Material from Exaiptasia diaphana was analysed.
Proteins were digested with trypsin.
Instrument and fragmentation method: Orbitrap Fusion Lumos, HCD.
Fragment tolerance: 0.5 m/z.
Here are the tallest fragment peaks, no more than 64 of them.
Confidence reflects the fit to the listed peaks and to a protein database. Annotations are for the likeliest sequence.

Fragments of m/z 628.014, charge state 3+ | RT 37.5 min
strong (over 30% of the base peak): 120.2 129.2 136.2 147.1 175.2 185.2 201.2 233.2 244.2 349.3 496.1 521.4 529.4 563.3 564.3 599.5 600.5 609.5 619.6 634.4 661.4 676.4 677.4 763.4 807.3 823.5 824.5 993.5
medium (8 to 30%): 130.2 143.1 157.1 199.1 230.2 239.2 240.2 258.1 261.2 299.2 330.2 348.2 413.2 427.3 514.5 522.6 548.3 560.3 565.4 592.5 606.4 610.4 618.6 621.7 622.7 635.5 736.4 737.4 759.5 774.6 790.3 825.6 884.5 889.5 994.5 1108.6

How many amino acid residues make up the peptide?
The peptide is 17 residues long.

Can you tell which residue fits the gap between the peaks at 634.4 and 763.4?
The residue matching the gap of 129.0 is glutamate (E), residue mass 129.0.

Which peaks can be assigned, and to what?
b9	993.5
b6	634.4
b7	763.4
y6	661.4
y1	147.1
y9^2	496.1
b5	521.4
y10^2	560.3
a6	606.4
y2-H2O	230.2
y7	774.6
y8	889.5
b5^2	261.2
b10	1108.6
b9 iso1	994.5
b2-NH3	239.2
y5	548.3

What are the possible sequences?
VRPPALEETDLLKDGTK, 99%